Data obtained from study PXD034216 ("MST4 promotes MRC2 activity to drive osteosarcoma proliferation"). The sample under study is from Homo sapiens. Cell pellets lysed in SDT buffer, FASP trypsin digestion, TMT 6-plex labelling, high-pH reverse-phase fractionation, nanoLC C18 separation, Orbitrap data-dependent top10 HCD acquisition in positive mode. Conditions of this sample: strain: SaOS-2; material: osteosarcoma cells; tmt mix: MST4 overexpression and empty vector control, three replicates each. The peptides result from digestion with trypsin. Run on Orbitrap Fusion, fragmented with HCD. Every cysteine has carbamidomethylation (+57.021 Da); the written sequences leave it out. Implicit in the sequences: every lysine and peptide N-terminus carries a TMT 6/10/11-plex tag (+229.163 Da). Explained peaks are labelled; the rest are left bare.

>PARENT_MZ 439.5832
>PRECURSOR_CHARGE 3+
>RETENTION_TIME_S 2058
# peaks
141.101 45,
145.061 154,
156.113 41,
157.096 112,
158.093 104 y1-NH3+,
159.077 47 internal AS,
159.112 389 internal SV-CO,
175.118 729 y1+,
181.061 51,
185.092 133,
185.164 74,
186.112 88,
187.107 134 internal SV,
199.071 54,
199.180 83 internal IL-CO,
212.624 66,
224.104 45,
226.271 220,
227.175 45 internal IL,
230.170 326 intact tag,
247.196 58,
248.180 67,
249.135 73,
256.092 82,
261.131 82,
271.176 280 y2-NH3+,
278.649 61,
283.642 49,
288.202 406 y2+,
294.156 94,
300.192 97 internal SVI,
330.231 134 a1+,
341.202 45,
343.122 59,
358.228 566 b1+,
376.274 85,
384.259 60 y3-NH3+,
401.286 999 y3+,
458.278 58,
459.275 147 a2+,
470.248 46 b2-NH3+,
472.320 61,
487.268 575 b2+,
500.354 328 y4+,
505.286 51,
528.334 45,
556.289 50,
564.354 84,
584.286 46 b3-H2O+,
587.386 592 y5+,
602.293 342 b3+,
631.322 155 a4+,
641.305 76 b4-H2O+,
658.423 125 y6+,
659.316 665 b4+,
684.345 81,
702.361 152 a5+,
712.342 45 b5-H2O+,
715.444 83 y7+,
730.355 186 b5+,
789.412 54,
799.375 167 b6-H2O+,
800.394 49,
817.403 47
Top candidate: QEN[Deamidated]GASVILR - high
Modified residues: deamidation on N3 | Precursor mass error: -1.6 ppm | Bond coverage: 9 of 9 | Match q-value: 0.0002 | Protein's organism: Homo sapiens | Measured neutral mass: 1315.728 Da | Stretches of unproven order: none